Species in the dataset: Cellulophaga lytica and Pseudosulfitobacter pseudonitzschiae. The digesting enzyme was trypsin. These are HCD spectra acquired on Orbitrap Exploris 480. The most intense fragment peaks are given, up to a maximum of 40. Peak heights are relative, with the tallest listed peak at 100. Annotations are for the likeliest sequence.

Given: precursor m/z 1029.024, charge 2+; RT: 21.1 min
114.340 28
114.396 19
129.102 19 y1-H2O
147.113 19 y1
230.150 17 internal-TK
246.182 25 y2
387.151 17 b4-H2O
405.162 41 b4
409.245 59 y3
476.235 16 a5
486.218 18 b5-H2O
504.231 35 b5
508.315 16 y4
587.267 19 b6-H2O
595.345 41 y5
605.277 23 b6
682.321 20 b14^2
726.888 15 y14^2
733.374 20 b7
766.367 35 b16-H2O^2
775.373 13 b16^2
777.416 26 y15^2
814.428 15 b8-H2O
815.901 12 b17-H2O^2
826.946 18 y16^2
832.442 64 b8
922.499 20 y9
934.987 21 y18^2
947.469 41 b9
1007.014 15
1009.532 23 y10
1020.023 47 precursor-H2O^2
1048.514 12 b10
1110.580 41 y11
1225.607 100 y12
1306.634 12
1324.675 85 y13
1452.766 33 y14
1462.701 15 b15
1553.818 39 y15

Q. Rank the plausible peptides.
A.
#1 TSSEVTKVDTSGNGVSVYVK (confidence 0.99)

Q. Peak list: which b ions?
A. b4, b5, b6, b7, b8, b9, b10, b14, b15 and b16.

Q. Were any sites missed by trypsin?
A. 1, C-terminal to K7.

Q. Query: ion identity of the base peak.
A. m/z 1225.607 is labelled y12, which refers to the last 12 residues (DTSGNGVSVYVK), charge 1+.